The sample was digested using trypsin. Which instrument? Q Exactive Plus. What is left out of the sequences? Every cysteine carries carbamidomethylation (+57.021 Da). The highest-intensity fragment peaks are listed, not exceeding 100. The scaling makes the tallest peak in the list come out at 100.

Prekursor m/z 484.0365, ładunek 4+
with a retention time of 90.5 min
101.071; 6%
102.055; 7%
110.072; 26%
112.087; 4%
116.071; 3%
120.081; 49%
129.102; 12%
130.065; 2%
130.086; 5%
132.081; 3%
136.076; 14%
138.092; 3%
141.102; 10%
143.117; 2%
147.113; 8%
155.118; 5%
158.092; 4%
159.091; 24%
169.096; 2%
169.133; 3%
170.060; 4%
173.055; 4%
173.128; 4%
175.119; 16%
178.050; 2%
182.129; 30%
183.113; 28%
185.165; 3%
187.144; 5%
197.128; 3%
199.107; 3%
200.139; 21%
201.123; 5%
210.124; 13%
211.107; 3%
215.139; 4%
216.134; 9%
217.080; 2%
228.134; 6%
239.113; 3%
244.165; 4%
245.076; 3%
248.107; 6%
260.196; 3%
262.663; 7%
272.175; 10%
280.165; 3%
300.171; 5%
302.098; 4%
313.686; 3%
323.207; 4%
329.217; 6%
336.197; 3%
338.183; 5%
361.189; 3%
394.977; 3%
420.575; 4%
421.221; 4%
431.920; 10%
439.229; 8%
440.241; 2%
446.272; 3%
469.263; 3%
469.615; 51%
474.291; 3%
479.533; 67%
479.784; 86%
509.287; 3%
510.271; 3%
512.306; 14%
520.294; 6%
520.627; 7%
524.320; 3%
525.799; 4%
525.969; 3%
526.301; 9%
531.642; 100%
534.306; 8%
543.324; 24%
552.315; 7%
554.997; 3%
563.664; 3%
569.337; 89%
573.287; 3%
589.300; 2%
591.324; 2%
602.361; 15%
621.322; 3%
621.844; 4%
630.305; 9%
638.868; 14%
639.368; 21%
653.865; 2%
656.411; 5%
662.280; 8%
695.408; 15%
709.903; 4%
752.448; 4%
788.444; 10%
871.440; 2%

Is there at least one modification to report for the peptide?
None.

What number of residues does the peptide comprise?
16 residues long.

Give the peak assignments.
175.119 -> y(1), 446.272 -> y(4), 543.324 -> y(5), 656.411 -> y(6), 512.306 -> y(9) 2+, 431.920 -> y(11) 3+, 469.615 -> y(12) 3+, 531.642 -> y(13) 3+, 569.337 -> y(14) 3+, 602.361 -> y(15) 3+, 228.134 -> b(2), 639.368 -> b(10) 2+, 158.092 -> y(1)-NH3, 526.301 -> y(5)-NH3, 638.868 -> y(11)-NH3 2+, 695.408 -> y(12)-NH3 2+, 788.444 -> y(13)-NH3 2+, 210.124 -> b(2)-H2O, 211.107 -> b(2)-NH3, 323.207 -> b(3)-H2O, 509.287 -> b(4)-H2O, 510.271 -> b(4)-NH3, 101.071 -> a(1), 200.139 -> a(2), 479.533 -> p-H2O 4+, 479.784 -> p-NH3 4+, 187.144 -> int(TI-CO), 197.128 -> int(TI-H2O), 215.139 -> int(TI), 272.175 -> int(IW-CO), 300.171 -> int(IW), 112.087 -> imm R-NH3, 159.091 -> imm W

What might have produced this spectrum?
QVIWLNRPNRIPGTIR 99%